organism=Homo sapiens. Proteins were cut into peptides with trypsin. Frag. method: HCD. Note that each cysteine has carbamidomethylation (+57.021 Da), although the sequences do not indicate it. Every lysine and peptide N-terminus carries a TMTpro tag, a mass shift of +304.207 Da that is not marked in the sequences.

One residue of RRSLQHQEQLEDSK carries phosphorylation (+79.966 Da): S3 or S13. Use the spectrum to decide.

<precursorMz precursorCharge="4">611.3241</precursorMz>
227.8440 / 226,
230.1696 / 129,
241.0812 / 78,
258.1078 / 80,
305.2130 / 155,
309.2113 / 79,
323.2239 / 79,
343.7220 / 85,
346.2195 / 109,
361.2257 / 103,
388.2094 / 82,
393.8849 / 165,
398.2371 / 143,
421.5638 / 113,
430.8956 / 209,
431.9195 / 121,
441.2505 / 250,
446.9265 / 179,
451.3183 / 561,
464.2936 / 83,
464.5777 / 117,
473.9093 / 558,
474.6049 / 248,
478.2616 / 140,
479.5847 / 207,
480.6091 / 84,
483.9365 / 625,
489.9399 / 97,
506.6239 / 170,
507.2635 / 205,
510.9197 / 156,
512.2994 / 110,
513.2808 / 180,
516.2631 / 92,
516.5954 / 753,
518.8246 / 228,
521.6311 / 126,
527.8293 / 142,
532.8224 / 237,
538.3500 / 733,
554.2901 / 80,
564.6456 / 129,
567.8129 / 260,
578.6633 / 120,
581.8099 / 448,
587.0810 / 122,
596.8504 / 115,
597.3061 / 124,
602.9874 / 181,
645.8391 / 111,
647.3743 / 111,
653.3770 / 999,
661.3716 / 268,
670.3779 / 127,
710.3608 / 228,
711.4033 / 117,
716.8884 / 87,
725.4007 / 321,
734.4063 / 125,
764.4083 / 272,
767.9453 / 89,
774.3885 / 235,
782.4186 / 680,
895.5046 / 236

A fit to b9+++ at 516.5954, y2 at 538.3500 and y3 at 653.3770 is obtained with S3 and not with S13. It is on S3, making the peptide RRS(+79.97)LQHQEQLEDSK.

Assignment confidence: 99%
Labelled peaks:
258.1078	internal QE
305.2130	cleaved tag
309.2113	b2++
343.7220	b3-H3PO4++
388.2094	b6+++
430.8956	b7+++
451.3183	y1
464.2936	b5-H3PO4++
473.9093	b8+++
507.2635	internal LQHQ
513.2808	b5++
516.5954	b9+++
532.8224	b6-H3PO4++
538.3500	y2
554.2901	b10+++
581.8099	b6++
596.8504	b7-H3PO4++
597.3061	b11+++
645.8391	b7++
653.3770	y3
661.3716	b8-H3PO4++
710.3608	b8++
725.4007	b9-H3PO4++
764.4083	y4-H2O
774.3885	b9++
782.4186	y4
895.5046	y5